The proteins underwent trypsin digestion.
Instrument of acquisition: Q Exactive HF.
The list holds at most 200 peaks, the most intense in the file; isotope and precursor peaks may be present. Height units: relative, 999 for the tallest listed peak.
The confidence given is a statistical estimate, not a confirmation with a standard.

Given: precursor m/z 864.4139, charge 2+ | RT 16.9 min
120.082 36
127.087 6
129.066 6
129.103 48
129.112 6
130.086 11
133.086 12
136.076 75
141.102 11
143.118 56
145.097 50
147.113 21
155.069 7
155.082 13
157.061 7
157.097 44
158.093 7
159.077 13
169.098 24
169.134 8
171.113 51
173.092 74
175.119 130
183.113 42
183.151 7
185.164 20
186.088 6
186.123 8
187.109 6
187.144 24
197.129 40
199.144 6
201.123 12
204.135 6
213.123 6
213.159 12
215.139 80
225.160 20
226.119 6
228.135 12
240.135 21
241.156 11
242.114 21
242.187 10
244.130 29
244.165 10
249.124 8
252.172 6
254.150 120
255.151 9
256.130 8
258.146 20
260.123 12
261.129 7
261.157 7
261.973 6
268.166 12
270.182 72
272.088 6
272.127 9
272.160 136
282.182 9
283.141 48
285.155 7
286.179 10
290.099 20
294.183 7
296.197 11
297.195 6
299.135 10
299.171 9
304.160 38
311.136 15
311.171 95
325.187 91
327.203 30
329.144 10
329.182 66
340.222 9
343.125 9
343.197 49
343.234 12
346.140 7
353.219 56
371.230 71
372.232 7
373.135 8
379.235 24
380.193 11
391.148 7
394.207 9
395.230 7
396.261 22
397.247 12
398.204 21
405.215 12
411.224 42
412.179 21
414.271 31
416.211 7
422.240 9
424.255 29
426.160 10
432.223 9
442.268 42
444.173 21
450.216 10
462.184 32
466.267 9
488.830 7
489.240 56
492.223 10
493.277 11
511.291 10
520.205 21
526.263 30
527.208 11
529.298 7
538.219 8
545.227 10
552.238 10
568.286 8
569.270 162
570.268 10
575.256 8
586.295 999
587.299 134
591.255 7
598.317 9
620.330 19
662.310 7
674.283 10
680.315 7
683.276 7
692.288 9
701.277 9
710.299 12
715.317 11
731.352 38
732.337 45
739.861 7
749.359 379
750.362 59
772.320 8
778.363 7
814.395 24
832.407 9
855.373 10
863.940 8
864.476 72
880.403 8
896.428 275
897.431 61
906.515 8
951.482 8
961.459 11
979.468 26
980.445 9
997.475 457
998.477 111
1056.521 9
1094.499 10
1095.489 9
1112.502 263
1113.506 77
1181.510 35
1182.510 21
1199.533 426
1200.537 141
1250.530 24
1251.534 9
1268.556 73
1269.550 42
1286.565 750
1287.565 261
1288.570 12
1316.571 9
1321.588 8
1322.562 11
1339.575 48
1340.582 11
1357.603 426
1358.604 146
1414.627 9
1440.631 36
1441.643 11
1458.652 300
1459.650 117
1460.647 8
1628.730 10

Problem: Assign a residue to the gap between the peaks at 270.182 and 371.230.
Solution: Gap 101.048: threonine (T), residue mass 101.048.

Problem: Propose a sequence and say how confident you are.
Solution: {"VGITASSDTFYPGQER": "99%"}

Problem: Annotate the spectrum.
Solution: [(120.082, "Imm-F"), (127.087, "int. PG-CO"), (129.103, "a2"), (129.112, "Imm-R"), (136.076, "Imm-Y"), (143.118, "int. GI-CO"), (145.097, "int. TA-CO"), (155.082, "int. PG"), (157.097, "b2"), (158.093, "y1-NH3"), (159.077, "int. AS"), (171.113, "int. GI"), (173.092, "int. TA"), (175.119, "y1"), (186.088, "int. GQ"), (187.144, "int. IT-CO"), (197.129, "int. IT-H2O"), (215.139, "int. IT"), (242.114, "int. TAS-H2O"), (242.187, "a3"), (249.124, "int. TF"), (252.172, "b3-H2O"), (254.150, "int. GIT-H2O"), (255.151, "int. GIT-H2O iso1"), (260.123, "int. TAS"), (268.166, "int. ITA-H2O"), (270.182, "b3"), (272.088, "int. SSD-H2O"), (272.160, "int. GIT"), (283.141, "int. PGQ"), (286.179, "int. ITA"), (290.099, "int. SSD"), (304.160, "y2"), (343.197, "int. GITA"), (343.234, "a4"), (353.219, "b4-H2O"), (371.230, "b4"), (372.232, "b4 iso1"), (391.148, "int. SSDT"), (414.271, "a5"), (424.255, "b5-H2O"), (432.223, "y3"), (442.268, "b5"), (489.240, "y4"), (511.291, "b6-H2O"), (529.298, "b6"), (568.286, "y5-H2O"), (569.270, "y5-NH3"), (570.268, "y5-NH3 iso1"), (586.295, "y5"), (587.299, "y5 iso1"), (598.317, "b7-H2O"), (731.352, "b8"), (732.337, "y6-NH3"), (749.359, "y6"), (750.362, "y6 iso1"), (814.395, "b9-H2O"), (832.407, "b9"), (896.428, "y7"), (897.431, "y7 iso1"), (951.482, "a10"), (961.459, "b10-H2O"), (979.468, "b10"), (980.445, "y8-NH3"), (997.475, "y8"), (998.477, "y8 iso1"), (1094.499, "y9-H2O"), (1112.502, "y9"), (1113.506, "y9 iso1"), (1199.533, "y10"), (1200.537, "y10 iso1"), (1268.556, "y11-H2O"), (1269.550, "y11-H2O iso1"), (1286.565, "y11"), (1287.565, "y11 iso1"), (1288.570, "y11 iso2"), (1357.603, "y12"), (1358.604, "y12 iso1"), (1440.631, "y13-H2O"), (1441.643, "y13-H2O iso1"), (1458.652, "y13"), (1459.650, "y13 iso1"), (1460.647, "y13 iso2")]